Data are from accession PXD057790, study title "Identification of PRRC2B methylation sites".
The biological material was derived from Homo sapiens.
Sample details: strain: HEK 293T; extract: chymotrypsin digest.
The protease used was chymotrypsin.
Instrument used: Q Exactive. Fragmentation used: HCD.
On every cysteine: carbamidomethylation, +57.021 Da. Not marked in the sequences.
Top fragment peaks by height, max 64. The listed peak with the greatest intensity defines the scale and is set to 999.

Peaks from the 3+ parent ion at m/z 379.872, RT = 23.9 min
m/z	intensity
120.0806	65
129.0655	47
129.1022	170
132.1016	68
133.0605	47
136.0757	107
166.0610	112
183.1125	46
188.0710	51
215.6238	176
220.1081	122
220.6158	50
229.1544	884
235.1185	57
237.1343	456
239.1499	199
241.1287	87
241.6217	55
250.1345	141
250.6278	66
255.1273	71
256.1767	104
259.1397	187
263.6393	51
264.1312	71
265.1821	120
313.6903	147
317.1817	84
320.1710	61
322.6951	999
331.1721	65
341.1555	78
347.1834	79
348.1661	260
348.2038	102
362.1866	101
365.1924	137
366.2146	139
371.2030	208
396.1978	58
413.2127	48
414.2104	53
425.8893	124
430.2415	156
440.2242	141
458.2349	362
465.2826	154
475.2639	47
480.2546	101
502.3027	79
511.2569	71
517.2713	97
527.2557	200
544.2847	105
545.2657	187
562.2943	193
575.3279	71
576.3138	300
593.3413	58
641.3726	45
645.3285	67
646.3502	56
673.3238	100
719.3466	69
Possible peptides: {"VRDSSQVHPL": "99%"}
Cleavages seen: 8 of 9; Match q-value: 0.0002; From protein: ATP-dependent RNA helicase DHX30 (DHX30, Q7L2E3); Protein's organism: Homo sapiens; Observed mass: 1136.594 Da; Stretches of unproven order: V1-R2
Peak annotations:
120.0806	65	b2-NH3(2+)
129.0655	47	?
129.1022	170	?
132.1016	68	y1
133.0605	47	?
136.0757	107	?
166.0610	112	?
183.1125	46	?
188.0710	51	?
215.6238	176	?
220.1081	122	?
220.6158	50	b4-H2O(2+)
229.1544	884	y2
235.1185	57	?
237.1343	456	?
239.1499	199	b2-NH3
241.1287	87	?
241.6217	55	?
250.1345	141	?
250.6278	66	?
255.1273	71	?
256.1767	104	b2
259.1397	187	?
263.6393	51	?
264.1312	71	b5-H2O(2+)
265.1821	120	?
313.6903	147	?
317.1817	84	?
320.1710	61	?
322.6951	999	?
331.1721	65	?
341.1555	78	?
347.1834	79	?
348.1661	260	?
348.2038	102	y3-H2O
362.1866	101	?
365.1924	137	internal QVH
366.2146	139	y3
371.2030	208	b3
396.1978	58	?
413.2127	48	?
414.2104	53	?
425.8893	124	?
430.2415	156	a4
440.2242	141	b4-H2O
458.2349	362	b4
465.2826	154	y4
475.2639	47	?
480.2546	101	?
502.3027	79	?
511.2569	71	y9-NH3(2+)
517.2713	97	a5
527.2557	200	b5-H2O
544.2847	105	?
545.2657	187	b5
562.2943	193	?
575.3279	71	?
576.3138	300	y5-NH3
593.3413	58	y5
641.3726	45	?
645.3285	67	a6
646.3502	56	?
673.3238	100	b6
719.3466	69	?